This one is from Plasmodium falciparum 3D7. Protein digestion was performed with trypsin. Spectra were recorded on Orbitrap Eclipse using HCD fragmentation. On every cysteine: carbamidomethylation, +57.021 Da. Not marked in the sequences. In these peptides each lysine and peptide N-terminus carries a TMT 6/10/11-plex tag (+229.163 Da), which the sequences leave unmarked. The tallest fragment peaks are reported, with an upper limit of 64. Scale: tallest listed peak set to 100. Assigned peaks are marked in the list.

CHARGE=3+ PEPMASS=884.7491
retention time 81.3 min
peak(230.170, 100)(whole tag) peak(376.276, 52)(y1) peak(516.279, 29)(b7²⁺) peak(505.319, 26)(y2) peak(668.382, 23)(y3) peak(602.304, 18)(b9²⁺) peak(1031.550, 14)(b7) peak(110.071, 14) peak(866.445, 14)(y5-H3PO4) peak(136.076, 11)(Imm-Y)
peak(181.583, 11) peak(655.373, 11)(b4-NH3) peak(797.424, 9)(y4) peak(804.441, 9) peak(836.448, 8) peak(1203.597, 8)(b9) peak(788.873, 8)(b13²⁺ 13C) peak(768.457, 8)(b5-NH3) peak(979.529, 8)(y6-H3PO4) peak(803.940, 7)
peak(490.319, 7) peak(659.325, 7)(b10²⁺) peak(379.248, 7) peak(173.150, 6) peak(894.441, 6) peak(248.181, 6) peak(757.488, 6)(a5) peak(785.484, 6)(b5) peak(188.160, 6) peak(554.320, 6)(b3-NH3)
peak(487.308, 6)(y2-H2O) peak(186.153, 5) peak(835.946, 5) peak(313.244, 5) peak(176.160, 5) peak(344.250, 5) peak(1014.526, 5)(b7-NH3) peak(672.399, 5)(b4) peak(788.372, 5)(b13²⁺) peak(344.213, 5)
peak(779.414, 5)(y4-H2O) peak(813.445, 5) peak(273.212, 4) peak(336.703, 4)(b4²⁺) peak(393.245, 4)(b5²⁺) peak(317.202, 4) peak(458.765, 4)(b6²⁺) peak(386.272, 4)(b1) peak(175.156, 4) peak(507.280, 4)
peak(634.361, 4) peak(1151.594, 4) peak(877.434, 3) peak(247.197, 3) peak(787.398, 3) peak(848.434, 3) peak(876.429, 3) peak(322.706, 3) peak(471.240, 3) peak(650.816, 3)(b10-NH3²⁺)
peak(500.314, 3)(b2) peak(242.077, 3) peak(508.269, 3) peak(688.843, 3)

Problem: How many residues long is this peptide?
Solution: 19 residues.

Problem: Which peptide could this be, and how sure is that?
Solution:
#1 RNATLMDGDNSGNLS(ph)EYEK: secure

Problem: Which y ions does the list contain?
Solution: y1, y2, y3 and y4.

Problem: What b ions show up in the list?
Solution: b1, b2, b4, b5, b6, b7, b9, b10 and b13.

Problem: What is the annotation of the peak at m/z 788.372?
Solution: Identity of m/z 788.372: b13²⁺ - the first 13 residues (RNATLMDGDNSGN), charge 2+.